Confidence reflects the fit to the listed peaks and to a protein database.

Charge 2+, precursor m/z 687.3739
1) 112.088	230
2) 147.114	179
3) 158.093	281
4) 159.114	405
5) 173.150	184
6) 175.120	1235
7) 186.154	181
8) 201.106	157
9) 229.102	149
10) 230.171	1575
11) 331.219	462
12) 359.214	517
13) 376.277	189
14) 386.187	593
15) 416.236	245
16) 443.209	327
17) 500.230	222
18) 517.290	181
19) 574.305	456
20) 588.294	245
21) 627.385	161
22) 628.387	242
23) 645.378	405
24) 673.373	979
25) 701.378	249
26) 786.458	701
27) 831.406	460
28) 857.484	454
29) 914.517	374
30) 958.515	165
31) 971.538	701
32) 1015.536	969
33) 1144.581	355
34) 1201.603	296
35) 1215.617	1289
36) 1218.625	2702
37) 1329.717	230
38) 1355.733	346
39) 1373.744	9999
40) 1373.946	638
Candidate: (+229.16)-EGTGVIAGGPMR
Est. probability: 0.99
Elemental formula: C55[13C]4H101N16[15N]O18S
Cleavages seen: 8 of 11
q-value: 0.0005
Protein: Small ribosomal subunit protein uS5 (rpsE, Q0K636)
Position in protein: 107-118
Residues whose order the peaks leave open: T3-G4, A7-G8, P10-M11
Explained peaks:
immonium R-NH3 112.09
y1-NH3 158.09
y1 175.12
cleaved tag 230.17
a1 331.22
b1 359.21
y3-NH3 386.19
b2 416.24
y4-NH3 443.21
y5-NH3 500.23
b4 574.31
y6 588.29
a5 645.38
b5 673.37
y7 701.38
b6 786.46
b8 914.52
y10 958.52
b9 971.54
y11 1015.54
p 1373.74

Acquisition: Organism(s): Cupriavidus necator H16. Recorded for this sample: strain: H16; material: cells. The protease used was trypsin. Instrument | Q Exactive. Fragments with a clear isotope pattern were recalculated as singly charged ions.